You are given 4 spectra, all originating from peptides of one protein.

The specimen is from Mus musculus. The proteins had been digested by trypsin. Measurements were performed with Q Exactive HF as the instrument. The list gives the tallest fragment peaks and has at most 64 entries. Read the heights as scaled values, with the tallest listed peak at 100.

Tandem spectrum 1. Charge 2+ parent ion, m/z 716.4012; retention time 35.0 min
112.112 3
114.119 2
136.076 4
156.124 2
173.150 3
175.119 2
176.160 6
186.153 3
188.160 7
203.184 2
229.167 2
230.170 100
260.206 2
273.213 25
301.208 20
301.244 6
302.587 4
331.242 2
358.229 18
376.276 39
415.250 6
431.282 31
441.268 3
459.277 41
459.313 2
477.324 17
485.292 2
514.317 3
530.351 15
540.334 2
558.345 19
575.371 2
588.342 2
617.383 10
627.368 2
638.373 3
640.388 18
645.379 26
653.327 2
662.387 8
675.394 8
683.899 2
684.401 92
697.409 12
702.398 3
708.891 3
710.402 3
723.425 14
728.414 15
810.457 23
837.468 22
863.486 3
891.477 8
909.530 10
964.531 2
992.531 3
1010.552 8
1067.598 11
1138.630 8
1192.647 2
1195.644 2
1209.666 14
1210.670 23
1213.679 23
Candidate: (tmt)-AGTVSM(ox)YTK(tmt)
Certainty: firm
Interpreted peaks: 136.076 is Y immonium, 230.170 is tag ion, 273.213 is a1, 301.208 is b1, 358.229 is b2, 376.276 is y1, 431.282 is a3, 441.268 is b3-H2O, 459.277 is b3, 459.313 is y2-H2O, 477.324 is y2, 530.351 is a4, 540.334 is b4-H2O, 558.345 is b4, 617.383 is a5, 627.368 is b5-H2O, 640.388 is y3, 645.379 is b5, 684.401 is precursor-CH4SO^2+, 723.425 is y4-CH4SO, 728.414 is b6-CH4SO, 810.457 is y5-CH4SO, 891.477 is b7-CH4SO, 909.530 is y6-CH4SO, 992.531 is b8-CH4SO, 1067.598 is y8-CH4SO

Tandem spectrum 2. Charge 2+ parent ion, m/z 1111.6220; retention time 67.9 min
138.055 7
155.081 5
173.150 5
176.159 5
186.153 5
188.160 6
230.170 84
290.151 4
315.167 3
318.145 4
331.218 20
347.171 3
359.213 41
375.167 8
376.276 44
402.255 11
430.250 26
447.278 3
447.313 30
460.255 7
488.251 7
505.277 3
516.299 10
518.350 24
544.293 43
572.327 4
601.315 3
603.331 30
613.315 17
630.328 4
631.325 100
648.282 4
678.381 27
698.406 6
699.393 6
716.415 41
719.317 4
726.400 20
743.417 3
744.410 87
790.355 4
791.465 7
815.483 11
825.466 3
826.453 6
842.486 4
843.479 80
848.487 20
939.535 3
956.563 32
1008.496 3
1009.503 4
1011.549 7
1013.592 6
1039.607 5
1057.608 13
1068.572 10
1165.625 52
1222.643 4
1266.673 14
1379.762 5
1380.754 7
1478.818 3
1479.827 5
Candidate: (tmt)-EANSIVITPGYGLC(cam)AAK(tmt)
Certainty: firm
Interpreted peaks: 155.081 is int PG, 230.170 is tag ion, 315.167 is int NSI, 318.145 is int PGY, 331.218 is a1, 359.213 is b1, 375.167 is int PGYG, 376.276 is y1, 402.255 is a2, 430.250 is b2, 447.313 is y2, 488.251 is int PGYGL, 516.299 is a3, 518.350 is y3, 544.293 is b3, 603.331 is a4, 613.315 is b4-H2O, 631.325 is b4, 648.282 is int PGYGLC(cam), 678.381 is y4, 716.415 is a5, 726.400 is b5-H2O, 744.410 is b5, 791.465 is y5, 815.483 is a6, 825.466 is b6-H2O, 826.453 is b6-NH3, 843.479 is b6, 848.487 is y6, 939.535 is b7-NH3, 956.563 is b7, 1011.549 is y7, 1039.607 is b8-H2O, 1057.608 is b8, 1068.572 is y8, 1165.625 is y9, 1266.673 is y10, 1379.762 is y11, 1478.818 is y12, 1479.827 is y12 iso1

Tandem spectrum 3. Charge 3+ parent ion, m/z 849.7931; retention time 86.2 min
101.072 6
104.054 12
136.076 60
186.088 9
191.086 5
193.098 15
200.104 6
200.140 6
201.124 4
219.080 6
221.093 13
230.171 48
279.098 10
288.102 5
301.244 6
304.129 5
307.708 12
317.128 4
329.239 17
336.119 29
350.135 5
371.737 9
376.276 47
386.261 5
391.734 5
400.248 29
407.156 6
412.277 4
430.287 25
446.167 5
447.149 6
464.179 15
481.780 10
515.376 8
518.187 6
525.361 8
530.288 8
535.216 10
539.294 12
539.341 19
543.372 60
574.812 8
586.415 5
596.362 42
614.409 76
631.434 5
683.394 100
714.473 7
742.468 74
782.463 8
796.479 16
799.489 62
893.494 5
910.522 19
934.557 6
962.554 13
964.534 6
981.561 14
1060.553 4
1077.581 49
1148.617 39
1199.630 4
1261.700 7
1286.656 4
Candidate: (tmt)-VTIAQGYDALSSMANISGYK(tmt)
Certainty: firm
Interpreted peaks: 101.072 is Q immonium, 104.054 is M immonium, 136.076 is Y immonium, 186.088 is int QG, 191.086 is int SM-CO, 193.098 is int GY-CO, 200.104 is int AQ, 201.124 is int LS, 219.080 is int SM, 221.093 is int GY, 230.171 is tag ion, 279.098 is int YD, 301.244 is a1, 317.128 is int MAN, 329.239 is b1, 336.119 is int GYD, 350.135 is int YDA, 376.276 is y1, 407.156 is int GYDA, 412.277 is b2-H2O, 430.287 is b2, 464.179 is int QGYD, 515.376 is a3, 525.361 is b3-H2O, 539.341 is y2, 543.372 is b3, 586.415 is a4, 596.362 is y3, 614.409 is b4, 683.394 is y4, 714.473 is a5, 742.468 is b5, 782.463 is b6-NH3, 796.479 is y5, 799.489 is b6, 893.494 is y6-NH3, 910.522 is y6, 934.557 is a7, 962.554 is b7, 964.534 is y7-NH3, 981.561 is y7, 1060.553 is b8-NH3, 1077.581 is b8, 1148.617 is b9, 1199.630 is y9, 1261.700 is b10, 1286.656 is y10

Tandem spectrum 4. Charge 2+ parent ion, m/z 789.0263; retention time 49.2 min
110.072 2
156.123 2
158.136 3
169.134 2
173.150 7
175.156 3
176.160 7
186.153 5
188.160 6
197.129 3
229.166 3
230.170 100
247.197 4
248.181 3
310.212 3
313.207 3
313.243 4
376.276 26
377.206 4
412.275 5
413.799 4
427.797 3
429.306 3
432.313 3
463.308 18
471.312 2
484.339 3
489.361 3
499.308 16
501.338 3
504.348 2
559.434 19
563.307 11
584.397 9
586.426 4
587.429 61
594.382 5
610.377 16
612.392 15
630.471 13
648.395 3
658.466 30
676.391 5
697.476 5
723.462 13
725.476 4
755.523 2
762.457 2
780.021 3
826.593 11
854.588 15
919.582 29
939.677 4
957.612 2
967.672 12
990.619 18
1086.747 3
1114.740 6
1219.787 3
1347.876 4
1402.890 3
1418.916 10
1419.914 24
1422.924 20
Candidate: (tmt)-K(tmt)APVLFSK(tmt)
Certainty: firm
Interpreted peaks: 169.134 is int PV-CO, 197.129 is int PV, 230.170 is tag ion, 310.212 is int PVL, 376.276 is y1, 427.797 is b4^2+, 463.308 is y2, 484.339 is b5^2+, 559.434 is a1, 587.429 is b1, 610.377 is y3, 630.471 is a2, 658.466 is b2, 723.462 is y4, 755.523 is b3, 780.021 is precursor-H2O^2+, 826.593 is a4, 854.588 is b4, 919.582 is y6, 939.677 is a5, 967.672 is b5, 990.619 is y7, 1086.747 is a6, 1114.740 is b6

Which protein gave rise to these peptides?
NAD(P) transhydrogenase, mitochondrial (Nnt, Q61941).

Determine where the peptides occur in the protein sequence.
VTIAQGYDALSSMANISGYK (183-202), KAPVLFSK (324-331), AGTVSMYTK (463-471), EANSIVITPGYGLCAAK (923-939).

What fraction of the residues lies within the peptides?
The coverage comes to 54 of 1086 residues, or 5%.